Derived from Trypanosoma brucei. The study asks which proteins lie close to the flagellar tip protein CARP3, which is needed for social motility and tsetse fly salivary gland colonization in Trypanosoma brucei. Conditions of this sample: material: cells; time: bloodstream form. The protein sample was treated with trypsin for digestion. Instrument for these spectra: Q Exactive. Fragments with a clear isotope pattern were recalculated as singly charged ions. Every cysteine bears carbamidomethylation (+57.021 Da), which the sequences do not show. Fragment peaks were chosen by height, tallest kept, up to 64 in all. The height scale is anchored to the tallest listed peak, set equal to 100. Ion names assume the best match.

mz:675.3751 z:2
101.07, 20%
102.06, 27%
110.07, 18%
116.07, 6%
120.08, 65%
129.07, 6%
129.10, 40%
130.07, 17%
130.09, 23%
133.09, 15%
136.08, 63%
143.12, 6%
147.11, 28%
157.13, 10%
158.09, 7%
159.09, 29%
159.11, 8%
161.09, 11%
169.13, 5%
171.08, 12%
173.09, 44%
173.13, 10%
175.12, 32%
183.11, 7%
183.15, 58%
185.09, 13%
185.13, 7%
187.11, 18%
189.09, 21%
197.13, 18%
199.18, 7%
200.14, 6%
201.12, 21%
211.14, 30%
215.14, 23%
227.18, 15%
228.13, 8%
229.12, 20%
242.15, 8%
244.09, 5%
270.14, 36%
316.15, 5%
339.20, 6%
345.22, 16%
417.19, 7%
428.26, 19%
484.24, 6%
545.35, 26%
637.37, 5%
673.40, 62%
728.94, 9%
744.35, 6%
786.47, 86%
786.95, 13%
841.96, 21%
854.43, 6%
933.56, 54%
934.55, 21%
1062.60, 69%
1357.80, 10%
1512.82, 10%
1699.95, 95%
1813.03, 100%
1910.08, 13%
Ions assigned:
  101.07 imm Q
  102.06 imm E
  120.08 imm F
  158.09 y1-NH3
  161.09 a2
  171.08 b2-H2O
  175.12 y1
  189.09 b2
  270.14 b3-H2O
  316.15 int SVE
  345.22 y3
  417.19 b4
  545.35 y5
  673.40 y6
  933.56 y8
  1062.60 y9
Peptide: TSVEFIQSLGIR (99%)
Monoisotopic mass: 1348.7351 Da
Precursor error: +0.4 ppm
Cleavages seen: 7 of 11
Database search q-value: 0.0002
Precursor neutral mass: 1348.736 Da
Order not fixed by the main ion series: T1-S2, F5-I6, S8-L9, G10-I11